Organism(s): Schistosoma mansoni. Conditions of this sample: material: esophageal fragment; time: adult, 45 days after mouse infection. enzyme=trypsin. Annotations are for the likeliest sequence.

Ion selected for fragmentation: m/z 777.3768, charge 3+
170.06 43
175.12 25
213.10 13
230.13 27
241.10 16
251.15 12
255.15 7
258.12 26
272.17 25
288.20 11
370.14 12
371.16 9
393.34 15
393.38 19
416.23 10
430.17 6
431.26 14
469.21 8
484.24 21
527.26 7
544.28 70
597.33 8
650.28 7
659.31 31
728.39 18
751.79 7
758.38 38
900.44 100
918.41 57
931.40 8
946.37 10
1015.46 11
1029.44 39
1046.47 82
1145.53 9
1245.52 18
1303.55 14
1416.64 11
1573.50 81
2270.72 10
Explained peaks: 175.12 y1 +R, 272.17 y2 +P, 416.23 y4 +GS, 544.28 y5 +Q, 659.31 y6 +D, 758.38 y7 +V, 918.41 y8 +C(+57.02), 1046.47 y9 +Q, 1145.53 y10 +V, 371.16 b4, 484.24 b5 +I, 597.33 b6 +I, 255.15 y2-NH3, 527.26 y5-NH3, 1029.44 y9-NH3
Top candidate: GPTDIISNGQTTVQC(+57.02)VDQGSPR (near certain)
Calculated monoisotopic mass: 2329.0968 Da; Explained intensity: 46%; Backbone bonds with an ion: 12 of 21; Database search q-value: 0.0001; Source protein: ATP-dependent (S)-NAD(P)H-hydrate dehydratase (G4LYI8); Location: 189-210; Protein's organism: Schistosoma mansoni; Residues the ladder does not order: G1-D4, S7-T12, G19-S20
Probably co-isolated: WAEVYEHLC(+57.02)QDPENEGNLK, 3+, precursor 777.68. Ions: 258.12 b2, 431.26 y4, 900.44 y8, 1015.46 y9, 1416.64 y12